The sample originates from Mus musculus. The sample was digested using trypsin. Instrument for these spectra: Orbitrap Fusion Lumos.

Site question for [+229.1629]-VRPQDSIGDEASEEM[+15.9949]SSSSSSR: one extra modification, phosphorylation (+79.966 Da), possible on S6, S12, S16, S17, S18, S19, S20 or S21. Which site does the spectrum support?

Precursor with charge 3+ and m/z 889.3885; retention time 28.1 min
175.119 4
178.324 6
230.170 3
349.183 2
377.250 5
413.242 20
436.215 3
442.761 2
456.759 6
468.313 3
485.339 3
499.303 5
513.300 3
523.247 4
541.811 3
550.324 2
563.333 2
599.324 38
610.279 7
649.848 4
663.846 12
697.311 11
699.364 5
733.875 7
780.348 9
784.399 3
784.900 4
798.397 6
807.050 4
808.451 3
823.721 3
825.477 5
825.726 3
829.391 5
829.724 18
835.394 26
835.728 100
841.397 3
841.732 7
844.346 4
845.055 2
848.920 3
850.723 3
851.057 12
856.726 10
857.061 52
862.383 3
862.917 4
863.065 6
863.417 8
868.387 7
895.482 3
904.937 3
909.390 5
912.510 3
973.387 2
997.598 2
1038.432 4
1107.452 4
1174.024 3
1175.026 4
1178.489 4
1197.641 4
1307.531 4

What is seen for y(7) at 697.311, y(8) at 844.346 and y(9) at 973.387 fits S12 and does not fit S16. The site that agrees with y(6) at 610.279, y(7) at 697.311 and y(8) at 844.346 is S12 and not S17. b(6)(2+) at 456.759, b(9)(2+) at 599.324 and b(10)(2+) at 663.846 can be explained by S12 but not by S6. The modification lies on S12, hence [+229.1629]-VRPQDSIGDEAS[+79.9663]EEM[+15.9949]SSSSSSR.

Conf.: 99%
Fragment annotation:
  599.324 b(9)(2+)
  413.242 b(5)(2+)
  663.846 b(10)(2+)
  697.311 y(7)
  856.726 p-98(3+)
  780.348 y(8)-64
  863.417 b(14)-98(2+) isotope
  733.875 b(12)-98(2+)
  610.279 y(6)
  456.759 b(6)(2+)
  798.397 b(13)-98(2+)
  825.477 b(5)
  699.364 b(11)(2+)
  909.390 y(9)-64
  523.247 y(5)
  862.917 b(14)-98(2+)
  1197.641 b(9)
  175.119 y(1)
  1038.432 y(10)-64
  1107.452 b(18)-17(2+)
  844.346 y(8)
  485.339 b(2)
  895.482 b(6)-17
  912.510 b(6)
  230.170 intact tag
  468.313 b(2)-17
  513.300 b(7)(2+)
  808.451 b(5)-17
  541.811 b(8)(2+)
  436.215 y(4)
  349.183 y(3)
  973.387 y(9)